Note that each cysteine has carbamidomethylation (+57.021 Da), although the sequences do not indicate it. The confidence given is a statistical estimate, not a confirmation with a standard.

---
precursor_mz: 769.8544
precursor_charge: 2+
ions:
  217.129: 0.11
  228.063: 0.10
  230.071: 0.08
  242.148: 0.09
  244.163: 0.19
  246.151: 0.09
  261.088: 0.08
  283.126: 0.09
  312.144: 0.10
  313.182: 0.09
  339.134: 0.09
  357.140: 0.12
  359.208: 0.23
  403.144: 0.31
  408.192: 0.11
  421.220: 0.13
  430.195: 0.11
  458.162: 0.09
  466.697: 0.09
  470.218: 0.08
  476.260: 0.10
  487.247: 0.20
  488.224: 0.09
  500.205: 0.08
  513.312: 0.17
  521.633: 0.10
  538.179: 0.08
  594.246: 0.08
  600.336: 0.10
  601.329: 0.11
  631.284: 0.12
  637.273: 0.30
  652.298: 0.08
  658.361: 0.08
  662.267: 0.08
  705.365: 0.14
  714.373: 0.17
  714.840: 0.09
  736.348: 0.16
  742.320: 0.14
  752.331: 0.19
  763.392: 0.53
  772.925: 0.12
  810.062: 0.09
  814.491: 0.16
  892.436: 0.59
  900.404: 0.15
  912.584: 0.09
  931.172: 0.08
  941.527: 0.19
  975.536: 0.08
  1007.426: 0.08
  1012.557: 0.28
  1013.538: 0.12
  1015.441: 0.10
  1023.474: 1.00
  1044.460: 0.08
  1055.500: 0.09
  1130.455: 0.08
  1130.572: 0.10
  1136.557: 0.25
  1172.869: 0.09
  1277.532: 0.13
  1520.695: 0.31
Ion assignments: 244.163 [y2]; 487.247 [y4]; 600.336 [y5]; 763.392 [y6]; 892.436 [y7]; 1023.474 [y8]; 1136.557 [y9]; 403.144 [b4]; 470.218 [y4-NH3]; 1277.532 [b11-H2O]
Call: GEDTLMEYLENPK - 0.99
Calculated mass: 1537.6970 Da
Share of listed intensity explained: 34%
Bond coverage: 7 of 12
Species: Mus musculus
Observed mass: 1537.694 Da
Residues the ladder does not order: G1-T4, E10-N11, P12-K13

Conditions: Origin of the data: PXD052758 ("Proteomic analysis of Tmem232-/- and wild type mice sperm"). This one is from Mus musculus. The sample: material: sperm from caudal epididymis; time: 8 weeks old; multiplexed genotypes: Tmem232 knockout and wild type. Digestion was done with trypsin. The measurements were made on timsTOF Pro. Charge deconvolution was applied to those fragments whose charge was readable.